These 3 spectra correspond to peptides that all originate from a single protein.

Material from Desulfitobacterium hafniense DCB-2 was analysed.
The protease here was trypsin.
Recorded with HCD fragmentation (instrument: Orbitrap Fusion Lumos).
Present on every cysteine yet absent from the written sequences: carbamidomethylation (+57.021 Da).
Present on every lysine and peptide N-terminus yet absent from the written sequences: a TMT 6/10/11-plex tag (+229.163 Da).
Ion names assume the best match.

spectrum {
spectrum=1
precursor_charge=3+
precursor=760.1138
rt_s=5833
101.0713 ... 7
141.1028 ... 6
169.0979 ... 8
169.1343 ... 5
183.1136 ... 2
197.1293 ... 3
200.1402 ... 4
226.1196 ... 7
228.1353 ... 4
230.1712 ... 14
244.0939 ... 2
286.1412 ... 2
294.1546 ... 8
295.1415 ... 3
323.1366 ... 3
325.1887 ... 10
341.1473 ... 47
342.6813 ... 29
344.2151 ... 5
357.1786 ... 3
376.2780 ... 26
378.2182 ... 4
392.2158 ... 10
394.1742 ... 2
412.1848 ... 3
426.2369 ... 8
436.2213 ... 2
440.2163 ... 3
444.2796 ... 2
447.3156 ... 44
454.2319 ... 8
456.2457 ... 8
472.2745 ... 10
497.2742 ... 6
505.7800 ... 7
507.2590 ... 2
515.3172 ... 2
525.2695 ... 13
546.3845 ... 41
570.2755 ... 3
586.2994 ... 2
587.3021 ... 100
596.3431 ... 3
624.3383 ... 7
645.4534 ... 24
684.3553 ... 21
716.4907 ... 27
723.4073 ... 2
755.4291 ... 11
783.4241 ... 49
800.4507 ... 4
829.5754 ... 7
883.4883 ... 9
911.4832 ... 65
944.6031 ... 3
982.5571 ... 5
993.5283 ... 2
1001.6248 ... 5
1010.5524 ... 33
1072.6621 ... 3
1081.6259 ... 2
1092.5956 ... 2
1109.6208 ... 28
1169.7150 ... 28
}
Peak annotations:
y1 +K	376.2780
y2 +A	447.3156
y3 +V	546.3845
y4 +V	645.4534
y5 +A	716.4907
y6 +I	829.5754
y7 +D	944.6031
y8 +G	1001.6248
y9 +A	1072.6621
y10 +P	1169.7150
b1 +N	344.2151
b2 +Q	472.2745
b3 +D	587.3021
b4 +P	684.3553
b5 +V	783.4241
b6 +Q	911.4832
b7 +V	1010.5524
b8 +V	1109.6208
b3-NH3	570.2755
b7-NH3	993.5283
b8-NH3	1092.5956
a2	444.2796
a5	755.4291
a6	883.4883
a7	982.5571
a8	1081.6259
internal-PA-CO	141.1028
internal-PA	169.0979
internal-PV-CO	169.1343
internal-PV	197.1293
internal-VQ-CO	200.1402
internal-PAG	226.1196
internal-VQ	228.1353
internal-QD	244.0939
internal-GDI	286.1412
internal-PVQ	325.1887
internal-QDP	341.1473
internal-AGDI	357.1786
internal-QDPV	440.2163
internal-PAGDI	454.2319
internal-PAGDIA	525.2695
imm(Q)	101.0713
tag ion	230.1712
Peptide call: NQDPVQVVPAGDIAVVAK
Certainty: confident

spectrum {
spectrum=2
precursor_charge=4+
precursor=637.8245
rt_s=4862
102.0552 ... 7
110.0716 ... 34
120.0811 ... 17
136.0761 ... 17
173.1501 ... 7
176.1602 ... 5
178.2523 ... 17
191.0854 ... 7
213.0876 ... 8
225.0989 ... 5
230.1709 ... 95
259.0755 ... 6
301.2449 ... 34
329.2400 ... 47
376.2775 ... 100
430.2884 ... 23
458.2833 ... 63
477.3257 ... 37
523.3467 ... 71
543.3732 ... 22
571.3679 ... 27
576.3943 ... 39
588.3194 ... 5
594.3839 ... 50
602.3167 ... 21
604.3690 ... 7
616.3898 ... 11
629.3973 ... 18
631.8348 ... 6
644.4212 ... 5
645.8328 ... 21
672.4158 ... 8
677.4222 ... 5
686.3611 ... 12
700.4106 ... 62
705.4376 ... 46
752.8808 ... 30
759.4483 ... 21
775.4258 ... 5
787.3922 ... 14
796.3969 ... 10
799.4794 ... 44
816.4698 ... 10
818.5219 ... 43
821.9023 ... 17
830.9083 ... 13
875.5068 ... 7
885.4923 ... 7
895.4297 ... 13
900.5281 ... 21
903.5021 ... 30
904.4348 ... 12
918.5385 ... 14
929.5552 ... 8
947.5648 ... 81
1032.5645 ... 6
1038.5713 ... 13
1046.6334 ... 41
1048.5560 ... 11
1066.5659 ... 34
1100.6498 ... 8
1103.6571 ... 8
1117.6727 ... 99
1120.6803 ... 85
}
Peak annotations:
y1 +K	376.2775
y2 +F	523.3467
y3 +A	594.3839
b1 +V	329.2400
b2 +T	430.2884
b3 +L	543.3732
b4 +T	644.4212
b5 +D	759.4483
b6 +G	816.4698
b7 +S	903.5021
b8 +Y	1066.5659
b9^2 +H	602.3167
b10^2 +S	645.8328
b12^2 +VD	752.8808
b13^2 +S	796.3969
b15^2 +SE	904.4348
y4-CH4SO	677.4222
b7-H2O	885.4923
b8-H2O	1048.5560
b11-H2O^2	686.3611
b13-H2O^2	787.3922
b14-H2O^2	830.9083
a1	301.2449
a7	875.5068
a8	1038.5713
internal-HS	225.0989
imm(E)	102.0552
imm(H)	110.0716
imm(F)	120.0811
imm(Y)	136.0761
tag ion	230.1709
Peptide call: VTLTDGSYHSVDSSEM[Oxidation]AFK
Certainty: confident

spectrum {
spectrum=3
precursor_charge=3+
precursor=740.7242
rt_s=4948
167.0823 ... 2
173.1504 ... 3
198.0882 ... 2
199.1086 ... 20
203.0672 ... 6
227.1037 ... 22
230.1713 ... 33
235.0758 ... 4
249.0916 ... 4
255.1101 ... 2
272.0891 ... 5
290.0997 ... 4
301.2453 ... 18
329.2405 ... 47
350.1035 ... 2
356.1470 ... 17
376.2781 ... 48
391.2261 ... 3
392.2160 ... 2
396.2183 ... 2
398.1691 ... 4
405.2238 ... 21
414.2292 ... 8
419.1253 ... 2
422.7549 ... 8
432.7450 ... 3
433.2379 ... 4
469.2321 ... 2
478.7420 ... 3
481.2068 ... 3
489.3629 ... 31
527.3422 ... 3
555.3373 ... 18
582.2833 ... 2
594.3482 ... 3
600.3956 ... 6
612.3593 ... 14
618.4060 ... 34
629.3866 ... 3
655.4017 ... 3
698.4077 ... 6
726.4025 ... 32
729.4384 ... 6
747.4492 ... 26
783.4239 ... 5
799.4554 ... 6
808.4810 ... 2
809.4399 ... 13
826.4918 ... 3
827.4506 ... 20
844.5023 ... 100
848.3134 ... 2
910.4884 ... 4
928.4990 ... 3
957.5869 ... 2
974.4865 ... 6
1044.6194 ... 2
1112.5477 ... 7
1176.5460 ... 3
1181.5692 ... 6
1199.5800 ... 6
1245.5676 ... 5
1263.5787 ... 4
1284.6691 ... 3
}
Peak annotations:
y1 +K	376.2781
y2 +I	489.3629
y3 +E	618.4060
y4 +E	747.4492
y5 +P	844.5023
y5^2	422.7549
y6 +L	957.5869
y7 +S	1044.6194
b1 +V	329.2405
b3 +PE	555.3373
b4 +G	612.3593
b5 +N	726.4025
b6 +T	827.4506
b7 +M[Oxidation]	974.4865
b9 +SD	1176.5460
b10 +S	1263.5787
y3-H2O	600.3956
y4-H2O	729.4384
y5-H2O	826.4918
b4-H2O	594.3482
b6-H2O	809.4399
b7-CH4SO	910.4884
b9-CH4SO	1112.5477
b10-CH4SO	1199.5800
b10-H2O	1245.5676
a1	301.2453
a3	527.3422
a5	698.4077
a6	799.4554
internal-PE-CO	199.1086
internal-SD	203.0672
internal-PE	227.1037
internal-M[Oxidation]S	235.0758
internal-TM[Oxidation]	249.0916
internal-SDS-H2O	272.0891
internal-SDS	290.0997
internal-M[Oxidation]SD	350.1035
internal-PEE	356.1470
internal-PEGN	398.1691
internal-LPEE	469.2321
tag ion	230.1713
Peptide call: VPEGNTM[Oxidation]SDSLPEEIK
Certainty: confident

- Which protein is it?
  Elongation factor G (Dhaf_2972, B8FYS2).

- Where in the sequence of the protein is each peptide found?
  VPEGNTMSDSLPEEIK (42-57), NQDPVQVVPAGDIAVVAK (340-357), VTLTDGSYHSVDSSEMAFK (541-559).

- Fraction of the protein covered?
  53 of 673 residues covered (8%).